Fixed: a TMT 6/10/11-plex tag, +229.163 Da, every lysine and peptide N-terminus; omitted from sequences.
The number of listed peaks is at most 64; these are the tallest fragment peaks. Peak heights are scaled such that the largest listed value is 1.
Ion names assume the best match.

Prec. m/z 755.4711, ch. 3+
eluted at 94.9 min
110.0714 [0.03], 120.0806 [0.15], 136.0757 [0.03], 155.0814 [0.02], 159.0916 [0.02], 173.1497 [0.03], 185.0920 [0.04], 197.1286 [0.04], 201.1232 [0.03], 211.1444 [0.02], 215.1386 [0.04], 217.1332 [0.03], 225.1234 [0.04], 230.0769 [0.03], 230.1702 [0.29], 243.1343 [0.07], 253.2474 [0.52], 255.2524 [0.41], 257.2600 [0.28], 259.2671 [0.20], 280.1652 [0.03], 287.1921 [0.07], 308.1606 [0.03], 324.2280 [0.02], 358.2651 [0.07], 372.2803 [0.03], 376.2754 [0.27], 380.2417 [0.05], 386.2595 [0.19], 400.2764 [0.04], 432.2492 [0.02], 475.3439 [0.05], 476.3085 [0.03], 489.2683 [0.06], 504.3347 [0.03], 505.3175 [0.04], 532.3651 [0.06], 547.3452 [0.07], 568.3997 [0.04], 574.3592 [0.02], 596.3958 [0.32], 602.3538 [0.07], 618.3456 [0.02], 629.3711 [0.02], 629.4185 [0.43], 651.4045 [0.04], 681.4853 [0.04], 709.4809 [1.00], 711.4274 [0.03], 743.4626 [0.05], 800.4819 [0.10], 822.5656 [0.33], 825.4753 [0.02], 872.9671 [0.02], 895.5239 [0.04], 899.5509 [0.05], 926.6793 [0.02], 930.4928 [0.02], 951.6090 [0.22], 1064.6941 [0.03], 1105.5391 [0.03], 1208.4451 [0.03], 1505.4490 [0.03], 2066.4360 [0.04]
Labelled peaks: {"int PG": 155.0814, "int VP": 197.1286, "int TV": 201.1232, "int PL": 211.1444, "int LT": 215.1386, "int IE-H2O": 225.1234, "intact tag": 230.1702, "int IE": 243.1343, "b1": 287.1921, "int PLL": 324.2280, "a2": 358.2651, "y1": 376.2754, "b2": 386.2595, "y2": 475.3439, "y3": 532.3651, "a4": 568.3997, "b4": 596.3958, "y4": 629.4185, "a5": 681.4853, "b5": 709.4809, "y5": 743.4626, "y6": 800.4819, "b6": 822.5656, "y7": 899.5509, "b7": 951.6090, "b8": 1064.6941}
First choice: GVPLLIELTTVVGNPGVK [very strong]
Monoisotopic mass: 2263.3921 Da; Mass error: -0.3 ppm; Matched intensity: 60%; Cleavages seen: 14 of 17; Measured neutral mass: 2263.391 Da

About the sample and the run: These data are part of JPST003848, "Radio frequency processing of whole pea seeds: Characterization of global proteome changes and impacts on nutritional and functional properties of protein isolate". The sample was sourced from Lathyrus oleraceus subsp. oleraceus. The sample: material: seed protein isolate. Proteins were proteolysed with trypsin. Source instrument: Q Exactive.